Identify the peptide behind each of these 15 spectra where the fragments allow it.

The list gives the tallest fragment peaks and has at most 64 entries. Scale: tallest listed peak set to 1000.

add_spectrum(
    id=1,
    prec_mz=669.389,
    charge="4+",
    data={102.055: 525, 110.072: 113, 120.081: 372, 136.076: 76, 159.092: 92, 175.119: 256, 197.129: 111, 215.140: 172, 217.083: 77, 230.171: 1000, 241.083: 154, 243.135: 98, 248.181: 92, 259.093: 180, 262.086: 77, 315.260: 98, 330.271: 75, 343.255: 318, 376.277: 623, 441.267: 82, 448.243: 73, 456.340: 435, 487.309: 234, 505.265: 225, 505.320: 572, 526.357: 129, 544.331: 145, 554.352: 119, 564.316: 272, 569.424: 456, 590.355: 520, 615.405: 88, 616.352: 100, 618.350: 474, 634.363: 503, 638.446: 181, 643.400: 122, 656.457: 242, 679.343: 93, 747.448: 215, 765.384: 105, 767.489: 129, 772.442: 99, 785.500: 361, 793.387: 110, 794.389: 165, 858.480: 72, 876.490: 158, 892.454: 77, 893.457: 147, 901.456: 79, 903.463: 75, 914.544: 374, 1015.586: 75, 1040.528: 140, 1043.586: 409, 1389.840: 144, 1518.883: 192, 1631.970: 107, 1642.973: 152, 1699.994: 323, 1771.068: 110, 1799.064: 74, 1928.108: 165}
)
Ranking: {"[TMT6plex]-LLLSEEEIEK[TMT6plex]GVEIEEK[TMT6plex]": 0.99}
Calculated mass: 2673.5297 Da; Bonds covered: 16 of 16; Source protein: Phosphopantothenate--cysteine ligase (PPCS, Q9HAB8)
Peak labels: {"imm(E)": 102.055, "internal EI-CO": 215.140, "internal SE": 217.083, "whole tag": 230.171, "internal EE-H2O": 241.083, "internal EI": 243.135, "internal EE": 259.093, "a(1)": 315.260, "b(1)": 343.255, "y(1)": 376.277, "b(2)": 456.340, "y(2)-H2O": 487.309, "y(2)": 505.320, "internal EK[TMT6plex]G": 544.331, "b(3)": 569.424, "y(3)-H2O": 616.352, "y(3)": 634.363, "b(4)-H2O": 638.446, "internal EK[TMT6plex]GV": 643.400, "b(4)": 656.457, "y(4)": 747.448, "b(5)-H2O": 767.489, "b(5)": 785.500, "y(5)-H2O": 858.480, "y(5)": 876.490, "b(6)": 914.544, "a(7)": 1015.586, "b(7)": 1043.586, "y(8)": 1389.840, "y(9)": 1518.883, "y(10)": 1631.970, "b(10)": 1642.973, "b(11)": 1699.994, "a(12)": 1771.068, "b(12)": 1799.064, "b(13)": 1928.108}

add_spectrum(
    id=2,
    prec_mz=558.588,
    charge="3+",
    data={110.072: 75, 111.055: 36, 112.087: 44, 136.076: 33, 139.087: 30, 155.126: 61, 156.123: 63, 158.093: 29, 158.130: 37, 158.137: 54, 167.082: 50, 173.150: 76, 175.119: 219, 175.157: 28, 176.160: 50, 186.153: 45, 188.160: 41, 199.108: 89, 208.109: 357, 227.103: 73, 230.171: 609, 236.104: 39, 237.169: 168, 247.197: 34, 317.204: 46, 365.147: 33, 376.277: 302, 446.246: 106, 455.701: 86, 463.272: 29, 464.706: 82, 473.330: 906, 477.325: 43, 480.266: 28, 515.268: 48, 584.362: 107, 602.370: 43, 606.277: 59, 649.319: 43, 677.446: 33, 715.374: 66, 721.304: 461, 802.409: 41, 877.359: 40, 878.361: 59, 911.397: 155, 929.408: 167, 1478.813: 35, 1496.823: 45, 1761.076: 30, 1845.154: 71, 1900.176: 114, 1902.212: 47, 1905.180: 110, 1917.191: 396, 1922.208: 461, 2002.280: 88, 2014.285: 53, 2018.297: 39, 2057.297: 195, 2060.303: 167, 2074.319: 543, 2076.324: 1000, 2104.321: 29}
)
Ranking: {"[TMT6plex]-SEC[Carbamidomethyl]DSS[Phospho]PEPK[TMT6plex]": 0.85, "[TMT6plex]-SEC[Carbamidomethyl]DS[Phospho]SPEPK[TMT6plex]": 0.15}
Localization is not certain.
Calculated mass: 1672.7421 Da; Bonds covered: 7 of 9; Source protein: Serine/arginine repetitive matrix protein 2 (SRRM2, Q9UQ35)
Peak labels (first sequence): {"whole tag": 230.171, "y(2)++": 237.169, "b(1)": 317.204, "y(1)": 376.277, "b(2)": 446.246, "y(2)": 473.330, "y(3)-H2O": 584.362, "y(3)": 602.370, "b(3)": 606.277, "b(4)": 721.304, "b(6)-H3PO4": 877.359}

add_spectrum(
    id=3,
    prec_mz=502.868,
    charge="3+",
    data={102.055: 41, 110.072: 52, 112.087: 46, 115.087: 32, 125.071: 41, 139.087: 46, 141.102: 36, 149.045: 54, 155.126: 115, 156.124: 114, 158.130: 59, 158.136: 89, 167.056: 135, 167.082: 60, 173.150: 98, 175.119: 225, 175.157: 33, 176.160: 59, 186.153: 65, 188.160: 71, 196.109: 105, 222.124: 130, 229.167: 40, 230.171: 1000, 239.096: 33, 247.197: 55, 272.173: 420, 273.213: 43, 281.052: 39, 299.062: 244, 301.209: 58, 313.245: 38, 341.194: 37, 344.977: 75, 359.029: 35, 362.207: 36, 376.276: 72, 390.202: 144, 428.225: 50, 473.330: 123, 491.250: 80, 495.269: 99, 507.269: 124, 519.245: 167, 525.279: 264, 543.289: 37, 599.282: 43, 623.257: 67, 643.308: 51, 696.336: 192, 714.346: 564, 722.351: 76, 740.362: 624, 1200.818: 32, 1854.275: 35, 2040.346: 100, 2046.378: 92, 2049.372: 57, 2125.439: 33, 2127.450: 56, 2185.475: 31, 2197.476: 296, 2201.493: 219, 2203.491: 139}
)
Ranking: {"[TMT6plex]-C[Carbamidomethyl]ETS[Phospho]PPSS[Phospho]PR": 0.75, "[TMT6plex]-C[Carbamidomethyl]ET[Phospho]SPPSS[Phospho]PR": 0.20}
Localization is not certain.
Peak labels (first sequence): {"imm(E)": 102.055, "imm(R-NH3)": 112.087, "y(1)": 175.119, "whole tag": 230.171, "y(2)": 272.173, "y(3)-H3PO4": 341.194, "a(1)": 362.207, "b(1)": 390.202, "y(4)-H3PO4": 428.225, "a(2)": 491.250, "b(2)": 519.245, "y(5)-H3PO4": 525.279, "y(5)": 623.257}

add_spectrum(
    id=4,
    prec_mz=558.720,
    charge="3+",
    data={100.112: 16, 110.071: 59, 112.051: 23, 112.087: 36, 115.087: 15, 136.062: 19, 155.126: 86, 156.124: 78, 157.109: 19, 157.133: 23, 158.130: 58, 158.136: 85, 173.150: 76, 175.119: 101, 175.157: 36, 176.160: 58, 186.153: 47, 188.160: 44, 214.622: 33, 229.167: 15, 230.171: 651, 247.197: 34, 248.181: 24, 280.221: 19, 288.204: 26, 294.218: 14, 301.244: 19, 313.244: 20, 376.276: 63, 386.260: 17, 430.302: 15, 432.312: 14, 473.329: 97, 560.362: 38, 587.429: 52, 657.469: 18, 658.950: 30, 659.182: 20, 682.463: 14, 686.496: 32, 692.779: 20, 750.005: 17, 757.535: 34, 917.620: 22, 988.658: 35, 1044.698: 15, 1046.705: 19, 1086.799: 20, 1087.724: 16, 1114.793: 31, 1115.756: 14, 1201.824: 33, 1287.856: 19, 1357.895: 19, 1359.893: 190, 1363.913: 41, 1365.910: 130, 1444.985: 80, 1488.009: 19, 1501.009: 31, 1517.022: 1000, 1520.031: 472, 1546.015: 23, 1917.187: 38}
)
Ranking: {"[TMT6plex]-K[TMT6plex]VAK[TMT6plex]SPK[TMT6plex]": 0.90}
Calculated mass: 1673.1375 Da; Bonds covered: 6 of 6
Peak labels: {"whole tag": 230.171, "b(1)++": 294.218, "y(1)": 376.276, "y(2)": 473.329, "y(3)": 560.362, "b(1)": 587.429, "b(2)": 686.496, "b(3)": 757.535, "y(4)": 917.620, "y(5)": 988.658, "a(4)": 1086.799, "y(6)": 1087.724, "b(4)": 1114.793, "b(5)": 1201.824}

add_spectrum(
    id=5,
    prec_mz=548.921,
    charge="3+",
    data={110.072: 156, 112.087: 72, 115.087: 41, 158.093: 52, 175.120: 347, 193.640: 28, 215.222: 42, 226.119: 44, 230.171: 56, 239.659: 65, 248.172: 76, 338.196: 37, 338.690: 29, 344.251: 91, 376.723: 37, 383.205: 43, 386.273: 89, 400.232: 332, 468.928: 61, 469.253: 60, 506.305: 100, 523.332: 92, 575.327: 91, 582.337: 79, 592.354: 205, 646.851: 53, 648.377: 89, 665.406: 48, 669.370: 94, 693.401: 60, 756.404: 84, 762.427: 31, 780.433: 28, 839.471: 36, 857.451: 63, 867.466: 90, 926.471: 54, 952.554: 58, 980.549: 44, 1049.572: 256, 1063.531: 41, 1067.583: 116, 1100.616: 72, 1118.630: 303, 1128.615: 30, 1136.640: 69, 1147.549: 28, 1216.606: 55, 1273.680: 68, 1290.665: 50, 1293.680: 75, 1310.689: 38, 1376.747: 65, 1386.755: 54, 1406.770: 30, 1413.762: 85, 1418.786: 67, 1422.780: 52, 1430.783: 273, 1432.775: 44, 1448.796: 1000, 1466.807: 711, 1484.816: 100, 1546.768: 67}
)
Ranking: {"[TMT6plex]-RHS[Phospho]TSSLS[Phospho]PQR": 0.98}
Calculated mass: 1643.7385 Da; Bonds covered: 4 of 10; Source protein: Histone-lysine N-methyltransferase 2A (KMT2A, Q03164)
Peak labels: {"imm(H)": 110.072, "imm(R-NH3)": 112.087, "y(1)-NH3": 158.093, "y(1)": 175.120, "b(1)++": 193.640, "whole tag": 230.171, "y(3)-NH3": 383.205, "b(1)": 386.273, "y(3)": 400.232, "y(4)-H3PO4": 469.253, "b(2)-NH3": 506.305, "b(2)": 523.332, "y(5)-H3PO4": 582.337, "b(3)-H3PO4": 592.354, "y(6)-H3PO4": 669.370, "b(4)-H3PO4": 693.401, "y(7)-H3PO4": 756.404, "b(5)-H3PO4": 780.433, "y(8)-H3PO4": 857.451, "b(6)-H3PO4": 867.466, "b(7)-H3PO4": 980.549, "b(8)-H3PO4": 1147.549}

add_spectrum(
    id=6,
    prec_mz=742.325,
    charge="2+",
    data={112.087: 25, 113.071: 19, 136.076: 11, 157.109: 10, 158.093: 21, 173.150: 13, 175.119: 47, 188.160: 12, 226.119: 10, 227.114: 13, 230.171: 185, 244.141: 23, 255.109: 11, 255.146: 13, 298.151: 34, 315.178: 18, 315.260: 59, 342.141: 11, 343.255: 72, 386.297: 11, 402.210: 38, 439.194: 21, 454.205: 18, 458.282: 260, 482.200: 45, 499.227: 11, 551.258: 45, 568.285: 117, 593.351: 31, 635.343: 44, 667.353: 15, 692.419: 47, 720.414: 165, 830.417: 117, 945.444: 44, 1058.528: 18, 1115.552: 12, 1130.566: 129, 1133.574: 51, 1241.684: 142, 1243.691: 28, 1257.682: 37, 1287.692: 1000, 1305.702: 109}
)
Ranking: {"[TMT6plex]-LDYVPS[Phospho]SAS[Phospho]R": 0.70, "[TMT6plex]-LDYVPS[Phospho]S[Phospho]ASR": 0.20}
Localization is not certain.
Source protein: Protein FAM83H (FAM83H, Q6ZRV2)
Peak labels (first sequence): {"imm(R-NH3)": 112.087, "imm(Y)": 136.076, "y(1)-H2O": 157.109, "y(1)-NH3": 158.093, "y(1)": 175.119, "whole tag": 230.171, "y(2)-H3PO4": 244.141, "y(3)-H3PO4": 315.178, "a(1)": 315.260, "b(1)": 343.255, "y(4)-H3PO4": 402.210, "b(2)": 458.282, "a(3)": 593.351, "a(4)": 692.419, "b(4)": 720.414}

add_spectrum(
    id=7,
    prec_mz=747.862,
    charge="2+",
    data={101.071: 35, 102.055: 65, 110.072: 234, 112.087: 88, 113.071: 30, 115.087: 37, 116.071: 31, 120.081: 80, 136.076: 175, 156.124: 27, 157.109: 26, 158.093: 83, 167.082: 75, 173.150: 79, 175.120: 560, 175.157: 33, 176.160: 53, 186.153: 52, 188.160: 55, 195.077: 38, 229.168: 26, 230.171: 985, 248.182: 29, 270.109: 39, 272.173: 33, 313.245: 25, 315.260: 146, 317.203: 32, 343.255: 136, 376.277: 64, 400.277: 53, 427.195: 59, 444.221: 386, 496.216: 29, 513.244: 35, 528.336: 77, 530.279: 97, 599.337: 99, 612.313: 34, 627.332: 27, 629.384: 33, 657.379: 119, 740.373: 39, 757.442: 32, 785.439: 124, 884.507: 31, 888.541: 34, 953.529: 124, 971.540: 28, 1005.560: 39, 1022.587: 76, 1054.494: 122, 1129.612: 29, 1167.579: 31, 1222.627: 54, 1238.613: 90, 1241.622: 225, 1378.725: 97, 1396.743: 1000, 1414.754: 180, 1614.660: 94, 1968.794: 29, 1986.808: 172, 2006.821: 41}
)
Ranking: {"[TMT6plex]-IGQEQVS[Phospho]PGDR": 0.99}
Calculated mass: 1493.7078 Da; Bonds covered: 8 of 10; Source protein: Zinc finger protein 264 (ZNF264, O43296)
Peak labels: {"imm(Q)": 101.071, "imm(E)": 102.055, "imm(R-NH3)": 112.087, "y(1)-H2O": 157.109, "y(1)-NH3": 158.093, "y(1)": 175.120, "whole tag": 230.171, "internal PGD": 270.109, "a(1)": 315.260, "b(1)": 343.255, "b(2)": 400.277, "y(4)-NH3": 427.195, "y(4)": 444.221, "y(5)-H3PO4": 513.244, "b(3)": 528.336, "y(6)-H3PO4": 612.313, "a(4)": 629.384, "b(4)": 657.379, "y(7)-H3PO4": 740.373, "a(5)": 757.442, "b(5)": 785.439, "b(6)": 884.507, "b(7)-H3PO4": 953.529, "y(10)-H3PO4": 1054.494, "b(10)-H3PO4": 1222.627}

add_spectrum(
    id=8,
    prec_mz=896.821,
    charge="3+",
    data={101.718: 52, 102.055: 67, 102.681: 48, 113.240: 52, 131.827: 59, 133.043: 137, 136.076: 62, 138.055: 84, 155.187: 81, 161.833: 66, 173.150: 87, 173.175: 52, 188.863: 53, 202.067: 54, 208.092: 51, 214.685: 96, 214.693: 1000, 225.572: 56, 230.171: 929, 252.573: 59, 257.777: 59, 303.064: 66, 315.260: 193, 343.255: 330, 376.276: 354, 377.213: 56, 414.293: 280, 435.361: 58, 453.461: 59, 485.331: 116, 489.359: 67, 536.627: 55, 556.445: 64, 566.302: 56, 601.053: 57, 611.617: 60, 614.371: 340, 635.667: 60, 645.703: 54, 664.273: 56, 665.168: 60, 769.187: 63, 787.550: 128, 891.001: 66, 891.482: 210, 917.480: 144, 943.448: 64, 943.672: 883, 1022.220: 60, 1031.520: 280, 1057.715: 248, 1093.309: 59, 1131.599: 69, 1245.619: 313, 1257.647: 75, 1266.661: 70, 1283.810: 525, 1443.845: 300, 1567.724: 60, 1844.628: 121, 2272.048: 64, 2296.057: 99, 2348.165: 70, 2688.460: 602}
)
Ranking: {"[TMT6plex]-IAAESSENVDC[Carbamidomethyl]PENPK[TMT6plex]IK[TMT6plex]": 0.99}
Calculated mass: 2687.4409 Da; Bonds covered: 12 of 17; Source protein: Leucine-rich repeat flightless-interacting protein 1 (LRRFIP1, Q32MZ4)
Peak labels: {"imm(E)": 102.055, "imm(C(cam))": 133.043, "whole tag": 230.171, "a(1)": 315.260, "b(1)": 343.255, "y(1)": 376.276, "b(2)": 414.293, "b(3)": 485.331, "y(2)": 489.359, "b(4)": 614.371, "b(7)": 917.480, "y(4)": 943.672, "b(8)": 1031.520, "y(5)": 1057.715, "b(10)": 1245.619, "y(7)": 1283.810, "y(8)": 1443.845, "precursor": 2688.460}

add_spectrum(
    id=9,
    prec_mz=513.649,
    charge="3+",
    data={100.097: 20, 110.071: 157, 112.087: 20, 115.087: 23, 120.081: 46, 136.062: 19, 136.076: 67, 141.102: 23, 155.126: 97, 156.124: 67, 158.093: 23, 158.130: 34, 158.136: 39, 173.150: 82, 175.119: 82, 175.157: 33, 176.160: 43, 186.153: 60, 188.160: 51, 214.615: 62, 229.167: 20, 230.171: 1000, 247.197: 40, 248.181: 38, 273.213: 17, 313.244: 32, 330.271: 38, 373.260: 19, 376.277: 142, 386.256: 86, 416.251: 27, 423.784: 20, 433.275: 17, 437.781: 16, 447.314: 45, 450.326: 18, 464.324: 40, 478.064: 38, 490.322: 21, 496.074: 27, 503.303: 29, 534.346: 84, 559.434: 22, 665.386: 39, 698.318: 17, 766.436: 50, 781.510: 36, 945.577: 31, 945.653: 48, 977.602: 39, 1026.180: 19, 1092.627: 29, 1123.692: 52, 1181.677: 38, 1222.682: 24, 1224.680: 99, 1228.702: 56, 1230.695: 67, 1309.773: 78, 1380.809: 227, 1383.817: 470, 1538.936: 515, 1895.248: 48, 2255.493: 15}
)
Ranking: {"[TMT6plex]-WK[TMT6plex]TMSAK[TMT6plex]": 0.90}
Calculated mass: 1537.9259 Da; Bonds covered: 6 of 6
Peak labels: {"whole tag": 230.171, "y(1)": 376.277, "b(1)": 416.251, "b(3)++": 437.781, "y(2)": 447.314, "b(4)++": 503.303, "y(3)": 534.346, "y(4)": 665.386, "y(5)": 766.436, "b(5)": 1092.627, "y(6)": 1123.692, "precursor": 1538.936}

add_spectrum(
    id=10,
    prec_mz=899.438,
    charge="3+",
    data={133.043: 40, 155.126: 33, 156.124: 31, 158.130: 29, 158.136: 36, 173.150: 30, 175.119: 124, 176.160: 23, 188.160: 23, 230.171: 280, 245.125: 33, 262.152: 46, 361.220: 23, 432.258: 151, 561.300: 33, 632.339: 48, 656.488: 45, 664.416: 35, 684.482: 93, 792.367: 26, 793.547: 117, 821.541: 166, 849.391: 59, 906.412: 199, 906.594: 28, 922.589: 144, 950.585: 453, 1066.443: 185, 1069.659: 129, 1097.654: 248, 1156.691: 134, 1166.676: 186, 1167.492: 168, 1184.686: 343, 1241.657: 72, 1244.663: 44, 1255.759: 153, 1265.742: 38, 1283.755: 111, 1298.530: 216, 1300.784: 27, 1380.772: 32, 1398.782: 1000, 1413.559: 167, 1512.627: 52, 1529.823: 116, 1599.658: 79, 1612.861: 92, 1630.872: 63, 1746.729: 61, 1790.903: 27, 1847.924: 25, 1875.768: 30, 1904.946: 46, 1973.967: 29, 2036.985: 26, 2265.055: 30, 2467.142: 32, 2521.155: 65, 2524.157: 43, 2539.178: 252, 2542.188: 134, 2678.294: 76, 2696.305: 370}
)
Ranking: {"[TMT6plex]-PK[TMT6plex]HEFSVDMTC[Carbamidomethyl]GGC[Carbamidomethyl]AEAVSR": 0.99}
Calculated mass: 2695.2922 Da; Bonds covered: 18 of 19; Source protein: Copper transport protein ATOX1 (ATOX1, O00244)
Peak labels: {"imm(C(cam))": 133.043, "y(1)": 175.119, "whole tag": 230.171, "y(2)-NH3": 245.125, "y(2)": 262.152, "y(3)": 361.220, "y(4)": 432.258, "y(5)": 561.300, "y(6)": 632.339, "a(2)": 656.488, "b(2)": 684.482, "y(7)": 792.367, "a(3)": 793.547, "b(3)": 821.541, "y(8)": 849.391, "y(9)": 906.412, "a(4)": 922.589, "b(4)": 950.585, "y(10)": 1066.443, "a(5)": 1069.659, "b(5)": 1097.654, "a(6)": 1156.691, "b(6)-H2O": 1166.676, "y(11)": 1167.492, "b(6)": 1184.686, "a(7)": 1255.759, "b(7)-H2O": 1265.742, "b(7)": 1283.755, "y(12)": 1298.530, "b(8)-H2O": 1380.772, "b(8)": 1398.782, "y(13)": 1413.559, "y(14)": 1512.627, "b(9)": 1529.823, "y(15)": 1599.658, "b(10)-H2O": 1612.861, "b(10)": 1630.872, "y(16)": 1746.729, "b(11)": 1790.903, "b(12)": 1847.924, "y(17)": 1875.768, "b(13)": 1904.946, "b(16)": 2265.055, "precursor": 2696.305}

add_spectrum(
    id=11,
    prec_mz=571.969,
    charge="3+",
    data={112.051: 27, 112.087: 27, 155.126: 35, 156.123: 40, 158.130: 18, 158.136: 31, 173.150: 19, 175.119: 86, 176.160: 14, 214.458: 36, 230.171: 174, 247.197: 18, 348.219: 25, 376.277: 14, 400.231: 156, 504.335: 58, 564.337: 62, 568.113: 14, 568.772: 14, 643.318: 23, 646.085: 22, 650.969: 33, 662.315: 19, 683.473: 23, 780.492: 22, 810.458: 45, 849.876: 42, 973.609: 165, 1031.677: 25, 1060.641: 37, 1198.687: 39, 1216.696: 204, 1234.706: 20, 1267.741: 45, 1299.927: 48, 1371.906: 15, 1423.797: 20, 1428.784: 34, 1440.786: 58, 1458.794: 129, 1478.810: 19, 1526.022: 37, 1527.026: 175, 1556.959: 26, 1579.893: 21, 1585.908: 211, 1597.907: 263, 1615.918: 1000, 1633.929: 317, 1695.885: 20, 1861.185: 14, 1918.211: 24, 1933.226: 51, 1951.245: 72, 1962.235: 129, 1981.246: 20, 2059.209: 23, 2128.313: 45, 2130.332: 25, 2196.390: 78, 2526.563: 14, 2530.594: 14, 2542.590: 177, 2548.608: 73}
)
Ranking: {"[TMT6plex]-AIK[TMT6plex]SDSSS[Phospho]PQR": 0.80, "[TMT6plex]-AIK[TMT6plex]SDSS[Phospho]SPQR": 0.10}
Localization is not certain.
Source protein: T-complex protein 11-like protein 1 (TCP11L1, Q9NUJ3)
Peak labels (first sequence): {"imm(R-NH3)": 112.087, "y(1)": 175.119, "whole tag": 230.171, "y(3)": 400.231, "y(6)-H3PO4": 643.318, "b(5)": 973.609, "b(6)": 1060.641, "b(8)-H3PO4": 1216.696}

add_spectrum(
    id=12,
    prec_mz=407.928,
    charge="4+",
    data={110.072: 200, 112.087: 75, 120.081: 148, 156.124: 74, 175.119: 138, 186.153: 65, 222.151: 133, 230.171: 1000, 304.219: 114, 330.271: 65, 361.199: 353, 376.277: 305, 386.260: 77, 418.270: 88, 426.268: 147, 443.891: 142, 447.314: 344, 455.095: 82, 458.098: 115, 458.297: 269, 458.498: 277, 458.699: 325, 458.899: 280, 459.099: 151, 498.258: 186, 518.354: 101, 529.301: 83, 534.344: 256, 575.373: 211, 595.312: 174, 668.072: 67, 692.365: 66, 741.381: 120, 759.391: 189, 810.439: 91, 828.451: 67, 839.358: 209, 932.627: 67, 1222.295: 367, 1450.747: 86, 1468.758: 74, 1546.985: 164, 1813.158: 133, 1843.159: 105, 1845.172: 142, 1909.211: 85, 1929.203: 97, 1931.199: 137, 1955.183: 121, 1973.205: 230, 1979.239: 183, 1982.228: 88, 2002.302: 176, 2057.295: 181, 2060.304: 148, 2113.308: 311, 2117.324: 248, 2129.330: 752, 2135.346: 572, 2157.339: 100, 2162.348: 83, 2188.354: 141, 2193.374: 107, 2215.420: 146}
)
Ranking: {"[TMT6plex]-GVMM[Oxidation]T[Phospho]AAS[Phospho]GSRR": 0.20, "[TMT6plex]-GVM[Oxidation]MT[Phospho]AAS[Phospho]GSRR": 0.20, "[TMT6plex]-GVM[Oxidation]MT[Phospho]AASGS[Phospho]RR": 0.10, "[TMT6plex]-GVM[Oxidation]MTAAS[Phospho]GS[Phospho]RR": 0.05}
Localization is not certain.
Peak labels (first sequence): {"imm(R-NH3)": 112.087, "y(1)": 175.119, "whole tag": 230.171, "b(2)": 386.260}

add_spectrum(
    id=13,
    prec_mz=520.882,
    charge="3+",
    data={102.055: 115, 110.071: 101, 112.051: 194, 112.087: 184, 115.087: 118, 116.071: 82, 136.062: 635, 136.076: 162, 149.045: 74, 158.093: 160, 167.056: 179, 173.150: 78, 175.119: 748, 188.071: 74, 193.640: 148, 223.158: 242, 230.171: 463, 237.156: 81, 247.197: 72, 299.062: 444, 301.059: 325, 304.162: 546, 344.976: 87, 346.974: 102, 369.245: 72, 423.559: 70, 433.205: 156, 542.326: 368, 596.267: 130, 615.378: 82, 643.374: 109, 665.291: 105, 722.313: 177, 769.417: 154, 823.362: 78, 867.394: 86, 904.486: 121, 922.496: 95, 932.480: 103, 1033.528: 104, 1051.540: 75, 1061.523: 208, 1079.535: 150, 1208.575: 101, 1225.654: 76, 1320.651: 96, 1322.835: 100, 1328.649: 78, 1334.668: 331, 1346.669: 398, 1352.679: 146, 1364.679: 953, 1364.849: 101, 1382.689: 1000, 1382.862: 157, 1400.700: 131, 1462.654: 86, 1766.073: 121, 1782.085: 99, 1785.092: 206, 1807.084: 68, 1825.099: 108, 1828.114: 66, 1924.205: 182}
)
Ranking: {"[TMT6plex]-RSS[Phospho]TGS[Phospho]YEER": 0.90, "[TMT6plex]-RS[Phospho]STGS[Phospho]YEER": 0.05}
Localization is not certain.
Calculated mass: 1559.6221 Da; Bonds covered: 6 of 9; Source protein: Fasciculation and elongation protein zeta-2 (FEZ2, Q9UHY8)
Peak labels (first sequence): {"imm(E)": 102.055, "imm(R-NH3)": 112.087, "imm(Y)": 136.076, "y(1)-NH3": 158.093, "y(1)": 175.119, "b(1)++": 193.640, "whole tag": 230.171, "b(2)++": 237.156, "y(2)": 304.162, "y(3)": 433.205, "b(3)-H3PO4": 542.326, "y(4)": 596.267, "b(4)-H3PO4": 643.374, "y(5)-H3PO4": 665.291, "y(6)-H3PO4": 722.313, "y(7)-H3PO4": 823.362, "b(6)-H3PO4": 867.394}

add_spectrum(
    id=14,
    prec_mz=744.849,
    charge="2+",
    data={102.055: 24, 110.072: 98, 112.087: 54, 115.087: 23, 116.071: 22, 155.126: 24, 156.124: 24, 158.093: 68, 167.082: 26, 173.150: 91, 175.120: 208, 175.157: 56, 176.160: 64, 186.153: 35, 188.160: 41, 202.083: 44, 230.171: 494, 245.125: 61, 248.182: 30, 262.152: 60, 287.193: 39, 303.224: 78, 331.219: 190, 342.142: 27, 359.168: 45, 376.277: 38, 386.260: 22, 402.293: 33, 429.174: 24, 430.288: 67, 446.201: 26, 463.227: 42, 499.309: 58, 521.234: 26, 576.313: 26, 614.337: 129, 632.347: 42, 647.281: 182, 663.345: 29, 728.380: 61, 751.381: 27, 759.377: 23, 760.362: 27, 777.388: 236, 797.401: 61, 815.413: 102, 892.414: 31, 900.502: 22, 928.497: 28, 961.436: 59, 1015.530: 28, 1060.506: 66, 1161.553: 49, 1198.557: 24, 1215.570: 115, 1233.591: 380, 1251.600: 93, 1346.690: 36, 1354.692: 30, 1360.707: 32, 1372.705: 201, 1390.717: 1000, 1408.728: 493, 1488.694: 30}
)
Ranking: {"[TMT6plex]-TVS[Phospho]DNSLSNSR": 0.99}
Calculated mass: 1487.6820 Da; Bonds covered: 9 of 10; Source protein: Formin-binding protein 1 (FNBP1, Q96RU3)
Peak labels: {"imm(R-NH3)": 112.087, "y(1)-NH3": 158.093, "y(1)": 175.120, "whole tag": 230.171, "y(2)-NH3": 245.125, "y(2)": 262.152, "a(1)": 303.224, "b(1)": 331.219, "y(3)-NH3": 359.168, "a(2)": 402.293, "b(2)": 430.288, "y(4)-NH3": 446.201, "y(4)": 463.227, "b(3)-H3PO4": 499.309, "y(5)": 576.313, "b(4)-H3PO4": 614.337, "y(6)": 663.345, "b(5)-H3PO4": 728.380, "y(7)-H2O": 759.377, "y(7)-NH3": 760.362, "y(7)": 777.388, "b(6)-H3PO4": 815.413, "y(8)": 892.414, "b(7)-H3PO4": 928.497, "y(9)-H3PO4": 961.436, "b(8)-H3PO4": 1015.530, "y(10)-H3PO4": 1060.506, "precursor": 1488.694}

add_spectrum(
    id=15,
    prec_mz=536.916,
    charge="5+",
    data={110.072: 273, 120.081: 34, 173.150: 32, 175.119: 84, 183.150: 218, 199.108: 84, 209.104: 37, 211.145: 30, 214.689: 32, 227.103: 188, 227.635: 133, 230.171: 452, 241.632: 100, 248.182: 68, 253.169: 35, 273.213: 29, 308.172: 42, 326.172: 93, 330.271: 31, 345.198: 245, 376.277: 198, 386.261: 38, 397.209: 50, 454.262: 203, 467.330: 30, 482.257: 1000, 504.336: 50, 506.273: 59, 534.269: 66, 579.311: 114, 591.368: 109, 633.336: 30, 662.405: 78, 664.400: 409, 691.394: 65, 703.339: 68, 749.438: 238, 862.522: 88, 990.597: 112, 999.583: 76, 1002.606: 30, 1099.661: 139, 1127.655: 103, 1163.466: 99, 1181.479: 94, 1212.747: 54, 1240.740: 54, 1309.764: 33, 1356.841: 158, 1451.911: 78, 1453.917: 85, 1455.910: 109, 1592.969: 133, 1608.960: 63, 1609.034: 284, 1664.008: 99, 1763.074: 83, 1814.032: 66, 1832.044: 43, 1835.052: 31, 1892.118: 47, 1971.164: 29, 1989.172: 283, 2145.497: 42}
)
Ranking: {"[TMT6plex]-DHPLPEVAHVK[TMT6plex]HLSASQK[TMT6plex]": 0.99}
Calculated mass: 2679.5429 Da; Bonds covered: 17 of 17; Source protein: Cytochrome c oxidase subunit 4 isoform 1, mitochondrial (COX4I1, P13073)
Peak labels: {"imm(H)": 110.072, "internal PL-CO": 183.150, "internal PE-CO": 199.108, "internal AH": 209.104, "internal PL": 211.145, "internal PE": 227.103, "whole tag": 230.171, "b(2)++": 241.632, "internal VAH": 308.172, "internal PEV": 326.172, "b(1)": 345.198, "y(1)": 376.277, "internal PEVA": 397.209, "a(2)": 454.262, "b(2)": 482.257, "y(2)": 504.336, "internal PEVAH": 534.269, "b(3)": 579.311, "y(3)": 591.368, "internal PEVAHV": 633.336, "y(4)": 662.405, "y(5)": 749.438, "y(6)": 862.522, "y(7)": 999.583, "y(8)": 1356.841, "y(9)": 1455.910, "y(10)": 1592.969, "y(11)": 1664.008, "y(12)": 1763.074, "y(13)": 1892.118, "y(14)-H2O": 1971.164, "y(14)": 1989.172}

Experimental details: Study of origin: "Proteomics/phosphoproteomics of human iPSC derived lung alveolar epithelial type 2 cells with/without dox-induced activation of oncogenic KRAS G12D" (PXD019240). The biological source of the sample is Homo sapiens. The digest was prepared with trypsin. Instrument = Q Exactive HF-X. The peak lists were processed by MaxQuant, which moves fragments of known charge to their 1+ m/z.